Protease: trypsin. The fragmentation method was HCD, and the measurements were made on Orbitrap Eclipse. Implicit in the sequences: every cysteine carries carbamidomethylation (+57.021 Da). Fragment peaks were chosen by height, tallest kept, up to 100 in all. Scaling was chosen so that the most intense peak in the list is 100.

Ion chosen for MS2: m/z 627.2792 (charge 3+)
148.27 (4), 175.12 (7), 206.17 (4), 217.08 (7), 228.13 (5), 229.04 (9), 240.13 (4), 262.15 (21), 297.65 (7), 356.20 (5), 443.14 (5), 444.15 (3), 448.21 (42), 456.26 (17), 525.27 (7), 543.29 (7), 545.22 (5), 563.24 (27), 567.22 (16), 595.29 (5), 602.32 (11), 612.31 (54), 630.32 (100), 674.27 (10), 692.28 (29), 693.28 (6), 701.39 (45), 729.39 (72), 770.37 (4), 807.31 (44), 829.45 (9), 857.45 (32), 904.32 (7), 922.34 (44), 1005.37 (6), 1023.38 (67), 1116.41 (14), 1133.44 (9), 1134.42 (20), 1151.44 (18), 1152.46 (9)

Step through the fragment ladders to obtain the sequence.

Precursor: m/z 627.2792; charge: 3+; neutral mass: 1878.816 Da.

y ladder, starting at 19.018 for water plus a proton, read from the C-terminus:
y1 175.12: +156.10 = R
y2 262.15: +87.03 = S
y ion 448.21: +186.06 = maybe W, or A + D, or E + G; order not shown
y ion 563.24: +115.03 = D
y ion 692.28: +129.04 = E
y ion 807.31: +115.03 = D
y ion 922.34: +115.03 = D
y ion 1023.38: +101.04 = T
y ion 1151.44: +128.06 = Q
Taking the last y ion from MH+ leaves 728.38 = an unresolved gap

From the N-terminus, the b series, with one proton (1.007) as its origin:
b ion 456.26: +455.25 = an unresolved gap
b ion 543.29: +87.03 = S
b ion 630.32: +87.03 = S
b ion 729.39: +99.07 = V
b ion 857.45: +128.06 = Q

The steps fix (455.25 Da)SSVQTDDED(186.06 Da)SR, where a mass stands for residues that they leave open.

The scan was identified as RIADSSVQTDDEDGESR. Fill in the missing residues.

455.25 = RIAD (calculated 455.249)
186.06 = GE (calculated 186.064)
Peptide mass: 1878.819 Da (calculated).

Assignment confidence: 0.99
Assignments: 175.12 -> y1, 262.15 -> y2, 448.21 -> y4, 563.24 -> y5, 692.28 -> y6, 807.31 -> y7, 922.34 -> y8, 1023.38 -> y9, 1151.44 -> y10, 456.26 -> b4, 543.29 -> b5, 630.32 -> b6, 729.39 -> b7, 857.45 -> b8, 674.27 -> y6-18, 1005.37 -> y9-18, 1134.42 -> y10-17, 567.22 -> y10-18(2+), 525.27 -> b5-18, 612.31 -> b6-18, 356.20 -> b7-18(2+), 602.32 -> a6, 701.39 -> a7, 829.45 -> a8, 217.08 -> internal-TD, 228.13 -> internal-VQ